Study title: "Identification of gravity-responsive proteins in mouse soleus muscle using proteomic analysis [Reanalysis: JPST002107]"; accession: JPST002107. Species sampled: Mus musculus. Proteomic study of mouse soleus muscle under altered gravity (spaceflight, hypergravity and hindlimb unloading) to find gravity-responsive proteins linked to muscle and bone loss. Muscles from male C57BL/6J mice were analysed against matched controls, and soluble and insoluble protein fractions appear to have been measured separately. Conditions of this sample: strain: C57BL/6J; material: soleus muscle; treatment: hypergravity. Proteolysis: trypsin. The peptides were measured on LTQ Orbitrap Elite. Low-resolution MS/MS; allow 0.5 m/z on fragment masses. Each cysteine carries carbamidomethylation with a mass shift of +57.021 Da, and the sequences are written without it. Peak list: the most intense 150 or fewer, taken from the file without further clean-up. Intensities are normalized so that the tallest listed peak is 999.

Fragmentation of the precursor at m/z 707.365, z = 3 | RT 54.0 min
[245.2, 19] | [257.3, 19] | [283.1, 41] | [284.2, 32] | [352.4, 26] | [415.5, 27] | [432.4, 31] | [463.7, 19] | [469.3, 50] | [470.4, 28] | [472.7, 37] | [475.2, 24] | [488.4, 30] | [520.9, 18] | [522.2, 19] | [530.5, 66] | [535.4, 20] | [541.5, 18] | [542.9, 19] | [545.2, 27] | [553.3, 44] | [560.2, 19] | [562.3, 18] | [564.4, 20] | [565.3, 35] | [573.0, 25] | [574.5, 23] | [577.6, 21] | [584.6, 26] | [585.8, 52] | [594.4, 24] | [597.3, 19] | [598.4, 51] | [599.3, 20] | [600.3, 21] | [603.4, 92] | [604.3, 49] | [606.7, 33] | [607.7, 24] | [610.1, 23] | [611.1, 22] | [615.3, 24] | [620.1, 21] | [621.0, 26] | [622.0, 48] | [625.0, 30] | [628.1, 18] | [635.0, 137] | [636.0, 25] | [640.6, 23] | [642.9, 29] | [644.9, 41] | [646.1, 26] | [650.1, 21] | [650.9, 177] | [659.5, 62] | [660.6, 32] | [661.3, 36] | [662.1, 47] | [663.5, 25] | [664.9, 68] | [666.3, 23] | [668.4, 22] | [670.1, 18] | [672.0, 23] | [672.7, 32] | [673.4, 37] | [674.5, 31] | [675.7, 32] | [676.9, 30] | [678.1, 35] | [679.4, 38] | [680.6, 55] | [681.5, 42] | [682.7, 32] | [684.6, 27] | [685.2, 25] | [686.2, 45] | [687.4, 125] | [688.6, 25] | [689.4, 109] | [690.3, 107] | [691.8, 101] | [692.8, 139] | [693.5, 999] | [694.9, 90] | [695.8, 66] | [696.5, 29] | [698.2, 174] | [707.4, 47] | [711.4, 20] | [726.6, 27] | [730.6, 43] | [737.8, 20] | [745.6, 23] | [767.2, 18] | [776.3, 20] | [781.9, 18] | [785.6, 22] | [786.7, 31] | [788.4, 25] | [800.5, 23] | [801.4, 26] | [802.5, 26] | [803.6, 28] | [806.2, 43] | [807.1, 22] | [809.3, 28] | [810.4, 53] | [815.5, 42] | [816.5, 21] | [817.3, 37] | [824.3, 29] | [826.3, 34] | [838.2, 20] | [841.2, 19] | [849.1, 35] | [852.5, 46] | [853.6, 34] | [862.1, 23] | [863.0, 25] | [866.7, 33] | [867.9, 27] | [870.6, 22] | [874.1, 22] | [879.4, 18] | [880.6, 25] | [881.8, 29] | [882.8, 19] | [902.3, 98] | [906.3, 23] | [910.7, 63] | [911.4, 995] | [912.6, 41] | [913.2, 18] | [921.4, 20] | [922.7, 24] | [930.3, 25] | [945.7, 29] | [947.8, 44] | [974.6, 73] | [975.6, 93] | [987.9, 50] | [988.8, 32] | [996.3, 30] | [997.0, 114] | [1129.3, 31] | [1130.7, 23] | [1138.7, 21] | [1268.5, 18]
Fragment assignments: y10^2 = 635.0; y5 = 673.4; y11^2 = 692.8; b7 = 852.5; y15-H2O^2 or y15-NH3^2 = 902.3; y15^2 = 911.4
Best candidate: K[+43.0058]KPLNIDYMGEDQLREK, 0.25 or KK[+43.0058]PLNIDYMGEDQLREK, 0.10
These differ only in where the modification sits.